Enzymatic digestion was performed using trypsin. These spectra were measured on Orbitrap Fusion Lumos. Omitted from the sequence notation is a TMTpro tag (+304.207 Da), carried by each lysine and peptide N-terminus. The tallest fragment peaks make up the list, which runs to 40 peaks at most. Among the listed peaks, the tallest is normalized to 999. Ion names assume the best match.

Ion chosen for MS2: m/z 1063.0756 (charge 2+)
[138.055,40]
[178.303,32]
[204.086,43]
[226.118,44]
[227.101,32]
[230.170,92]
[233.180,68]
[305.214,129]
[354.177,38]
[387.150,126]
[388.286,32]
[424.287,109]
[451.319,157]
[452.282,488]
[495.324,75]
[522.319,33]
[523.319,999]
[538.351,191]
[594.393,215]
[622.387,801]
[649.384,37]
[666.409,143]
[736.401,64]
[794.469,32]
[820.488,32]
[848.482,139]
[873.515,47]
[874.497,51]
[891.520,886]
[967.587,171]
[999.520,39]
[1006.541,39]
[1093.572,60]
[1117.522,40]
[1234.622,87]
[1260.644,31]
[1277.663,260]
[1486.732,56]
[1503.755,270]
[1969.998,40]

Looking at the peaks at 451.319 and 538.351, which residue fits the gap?
The spacing comes out at 87.032. That corresponds to serine (S), residue mass 87.032.

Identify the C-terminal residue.
K = lysine.

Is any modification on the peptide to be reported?
None to report.

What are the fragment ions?
226.118 [int(PQ)], 227.101 [int(PE)], 305.214 [tag ion], 354.177 [int(PQQ)], 387.150 [int(PSSD)], 424.287 [a1], 451.319 [y1], 452.282 [b1], 495.324 [a2], 523.319 [b2], 538.351 [y2], 594.393 [a3], 622.387 [b3], 649.384 [y3-NH3], 666.409 [y3], 794.469 [y4], 820.488 [a5], 848.482 [b5], 873.515 [y5-H2O], 874.497 [y5-NH3], 891.520 [y5], 1006.541 [y6], 1093.572 [y7], 1234.622 [b9], 1260.644 [y9-NH3], 1277.663 [y9], 1486.732 [y11-NH3], 1503.755 [y11]

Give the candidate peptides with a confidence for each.
- FAVPEPSSDPQQSK, 99%

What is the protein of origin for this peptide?
WD repeat domain 36 (Wdr36, Q3TAQ9), residues 749 to 762.

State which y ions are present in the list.
y1, y2, y3, y4, y5, y6, y7, y9 and y11.